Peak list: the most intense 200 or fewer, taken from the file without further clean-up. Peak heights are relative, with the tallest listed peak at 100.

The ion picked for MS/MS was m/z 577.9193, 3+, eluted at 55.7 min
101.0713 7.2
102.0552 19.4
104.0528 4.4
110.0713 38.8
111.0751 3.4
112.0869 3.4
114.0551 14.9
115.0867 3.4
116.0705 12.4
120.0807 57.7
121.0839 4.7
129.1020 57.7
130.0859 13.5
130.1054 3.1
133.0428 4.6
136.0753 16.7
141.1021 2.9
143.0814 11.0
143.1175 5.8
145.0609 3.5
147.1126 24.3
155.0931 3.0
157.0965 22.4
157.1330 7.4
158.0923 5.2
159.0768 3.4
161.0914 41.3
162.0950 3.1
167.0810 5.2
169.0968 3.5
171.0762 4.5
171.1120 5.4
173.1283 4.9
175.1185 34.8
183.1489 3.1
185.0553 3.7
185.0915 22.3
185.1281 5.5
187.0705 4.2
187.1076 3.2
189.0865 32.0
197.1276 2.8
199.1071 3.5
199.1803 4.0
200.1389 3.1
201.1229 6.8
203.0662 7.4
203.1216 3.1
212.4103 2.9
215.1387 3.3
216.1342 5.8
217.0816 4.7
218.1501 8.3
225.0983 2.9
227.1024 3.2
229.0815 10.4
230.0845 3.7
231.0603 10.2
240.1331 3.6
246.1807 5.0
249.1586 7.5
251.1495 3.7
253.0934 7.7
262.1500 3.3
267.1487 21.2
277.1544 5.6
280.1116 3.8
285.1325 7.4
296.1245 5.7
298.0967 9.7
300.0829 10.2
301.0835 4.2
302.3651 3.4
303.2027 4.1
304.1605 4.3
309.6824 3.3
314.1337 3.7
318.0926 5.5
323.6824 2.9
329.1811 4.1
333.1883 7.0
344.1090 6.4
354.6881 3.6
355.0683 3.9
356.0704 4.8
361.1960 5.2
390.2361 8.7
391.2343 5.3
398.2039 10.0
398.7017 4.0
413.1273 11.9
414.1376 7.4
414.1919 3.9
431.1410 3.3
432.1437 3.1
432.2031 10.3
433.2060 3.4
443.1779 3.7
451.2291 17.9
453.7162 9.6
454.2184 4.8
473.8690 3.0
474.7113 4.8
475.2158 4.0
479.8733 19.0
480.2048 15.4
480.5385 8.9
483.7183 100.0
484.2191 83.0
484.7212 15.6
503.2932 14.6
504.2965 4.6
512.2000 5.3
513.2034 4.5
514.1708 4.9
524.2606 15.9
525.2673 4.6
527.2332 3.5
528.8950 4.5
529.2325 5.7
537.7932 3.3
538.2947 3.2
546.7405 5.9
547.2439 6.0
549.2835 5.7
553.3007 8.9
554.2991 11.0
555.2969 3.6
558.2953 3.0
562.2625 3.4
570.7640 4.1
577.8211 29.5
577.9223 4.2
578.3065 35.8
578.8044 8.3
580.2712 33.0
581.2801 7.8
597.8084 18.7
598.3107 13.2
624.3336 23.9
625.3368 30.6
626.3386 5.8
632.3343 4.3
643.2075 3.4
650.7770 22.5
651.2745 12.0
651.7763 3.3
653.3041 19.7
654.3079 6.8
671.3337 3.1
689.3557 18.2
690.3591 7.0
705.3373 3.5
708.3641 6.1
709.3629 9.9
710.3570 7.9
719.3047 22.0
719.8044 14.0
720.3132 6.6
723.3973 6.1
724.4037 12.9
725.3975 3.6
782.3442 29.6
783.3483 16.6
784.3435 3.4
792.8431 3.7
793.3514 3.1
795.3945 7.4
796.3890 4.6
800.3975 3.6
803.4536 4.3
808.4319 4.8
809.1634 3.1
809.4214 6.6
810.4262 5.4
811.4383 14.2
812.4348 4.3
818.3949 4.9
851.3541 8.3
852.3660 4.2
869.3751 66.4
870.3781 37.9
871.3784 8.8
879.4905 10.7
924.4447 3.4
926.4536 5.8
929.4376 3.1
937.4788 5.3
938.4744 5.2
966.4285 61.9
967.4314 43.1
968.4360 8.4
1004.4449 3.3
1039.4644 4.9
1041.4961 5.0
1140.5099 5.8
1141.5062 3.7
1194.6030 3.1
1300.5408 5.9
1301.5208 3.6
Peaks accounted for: 102.0552 [imm. E], 110.0713 [imm. H], 111.0751 [imm. H M+1], 112.0869 [imm. R-NH3], 120.0807 [imm. F], 121.0839 [imm. F M+1], 133.0428 [imm. C(cam)], 158.0923 [y1-NH3], 175.1185 [y1], 267.1487 [a2], 304.1605 [y2], 354.6881 [y5^2], 398.2039 [y6^2], 398.7017 [y6^2 M+1], 414.1919 [b3-H2O], 432.2031 [b3], 433.2060 [b3 M+1], 451.2291 [y3], 453.7162 [y7-H2O^2], 454.2184 [y7-H2O^2 M+1], 479.8733 [y11^3], 480.2048 [y11^3 M+1], 480.5385 [y11^3 M+2], 514.1708 [internal HC[+57.0215]TD], 528.8950 [y12^3], 529.2325 [y12^3 M+1], 562.2625 [y4-H2O], 570.7640 [y9^2], 577.9223 [precursor^3], 580.2712 [y4], 581.2801 [y4 M+1], 650.7770 [y10^2], 651.2745 [y10^2 M+1], 651.7763 [y10^2 M+2], 708.3641 [y5], 719.3047 [y11^2], 719.8044 [y11^2 M+1], 720.3132 [y11^2 M+2], 792.8431 [y12^2], 793.3514 [y12^2 M+1], 795.3945 [y6], 796.3890 [y6 M+1], 924.4447 [y7], 1039.4644 [y8], 1140.5099 [y9], 1141.5062 [y9 M+1], 1300.5408 [y10]
Proposed peptide: FFHC[+57.0215]TDESKEFER
Reliability: very high
Could also be: none
Precursor error: +0.1 ppm; Share of listed intensity explained: 24%; Bonds covered: 12 of 12; Measured neutral mass: 1730.736 Da; Residues the ladder does not order: none

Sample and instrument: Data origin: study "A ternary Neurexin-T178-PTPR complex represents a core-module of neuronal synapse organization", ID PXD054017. Organisms in this study: Mus musculus and Rattus norvegicus. Protease used: trypsin. Fragmentation mode: HCD.